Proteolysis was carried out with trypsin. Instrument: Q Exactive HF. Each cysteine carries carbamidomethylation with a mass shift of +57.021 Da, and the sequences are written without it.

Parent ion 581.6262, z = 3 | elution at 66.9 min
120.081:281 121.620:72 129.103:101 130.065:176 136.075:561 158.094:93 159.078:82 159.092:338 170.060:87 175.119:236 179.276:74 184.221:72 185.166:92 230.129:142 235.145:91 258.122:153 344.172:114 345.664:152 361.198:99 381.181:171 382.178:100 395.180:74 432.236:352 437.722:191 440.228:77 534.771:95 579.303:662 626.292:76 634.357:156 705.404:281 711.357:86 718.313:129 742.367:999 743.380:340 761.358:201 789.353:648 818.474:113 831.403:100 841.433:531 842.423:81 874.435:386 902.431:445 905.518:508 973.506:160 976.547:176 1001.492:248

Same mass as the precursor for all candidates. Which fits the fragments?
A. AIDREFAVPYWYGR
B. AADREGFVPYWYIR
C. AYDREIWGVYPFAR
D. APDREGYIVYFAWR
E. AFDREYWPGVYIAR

Candidate D. Matching the b and y ions to the spectrum gives 1 for A, 2 for B, 1 for C, 11 for D and 1 for E.

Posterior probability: 99%
Peak annotations: 742.367 [y5] | 579.303 [y4] | 789.353 [b7] | 136.075 [imm. Y] | 841.433 [y6] | 902.431 [b8] | 874.435 [a8] | 432.236 [y3] | 159.092 [imm. W] | 120.081 [imm. F] | 175.119 [y1] | 761.358 [a7] | 258.122 [internal AW] | 230.129 [internal AW-CO] | 718.313 [internal PDREGY] | 344.172 [y2-NH3] | 382.178 [internal YFA] | 361.198 [y2] | 158.094 [y1-NH3] | 440.228 [b4] | 626.292 [b6] | 395.180 [b7++]